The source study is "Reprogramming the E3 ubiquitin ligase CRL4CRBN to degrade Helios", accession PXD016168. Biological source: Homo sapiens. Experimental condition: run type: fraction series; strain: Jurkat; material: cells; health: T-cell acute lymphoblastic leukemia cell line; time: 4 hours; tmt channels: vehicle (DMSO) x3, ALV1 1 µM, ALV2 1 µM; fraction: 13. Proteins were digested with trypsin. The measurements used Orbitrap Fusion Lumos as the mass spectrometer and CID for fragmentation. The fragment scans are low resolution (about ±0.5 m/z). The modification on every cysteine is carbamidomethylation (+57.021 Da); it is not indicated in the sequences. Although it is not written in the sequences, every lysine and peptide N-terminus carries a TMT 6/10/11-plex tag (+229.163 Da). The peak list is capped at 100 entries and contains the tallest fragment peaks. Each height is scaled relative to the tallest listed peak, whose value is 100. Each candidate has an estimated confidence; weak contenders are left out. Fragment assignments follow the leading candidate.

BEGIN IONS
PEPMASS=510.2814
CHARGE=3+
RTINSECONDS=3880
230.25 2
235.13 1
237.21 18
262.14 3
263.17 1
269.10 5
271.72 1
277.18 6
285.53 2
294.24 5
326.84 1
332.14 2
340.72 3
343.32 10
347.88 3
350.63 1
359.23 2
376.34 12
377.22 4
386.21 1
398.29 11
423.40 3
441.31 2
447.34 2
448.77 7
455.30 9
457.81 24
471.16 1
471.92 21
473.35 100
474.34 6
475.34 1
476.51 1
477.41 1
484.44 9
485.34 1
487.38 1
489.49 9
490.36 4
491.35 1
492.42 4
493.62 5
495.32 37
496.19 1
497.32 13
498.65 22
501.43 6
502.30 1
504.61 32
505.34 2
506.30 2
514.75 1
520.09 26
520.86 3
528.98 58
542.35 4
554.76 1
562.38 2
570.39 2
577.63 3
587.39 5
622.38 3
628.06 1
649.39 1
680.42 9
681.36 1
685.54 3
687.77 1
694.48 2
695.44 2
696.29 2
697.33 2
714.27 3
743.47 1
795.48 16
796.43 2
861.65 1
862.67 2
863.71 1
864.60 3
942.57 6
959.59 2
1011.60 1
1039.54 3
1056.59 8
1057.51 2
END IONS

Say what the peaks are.
343.32 y_6 2+, 455.30 y_4-H2O, 473.35 y_4, 474.34 y_4 13C, 504.61 p-H2O 3+, 528.98 b_7 2+, 587.39 b_3, 685.54 y_6, 942.57 y_8, 1056.59 b_7

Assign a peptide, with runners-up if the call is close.
EIDRTDPLQGR
Match confidence: probable, 85%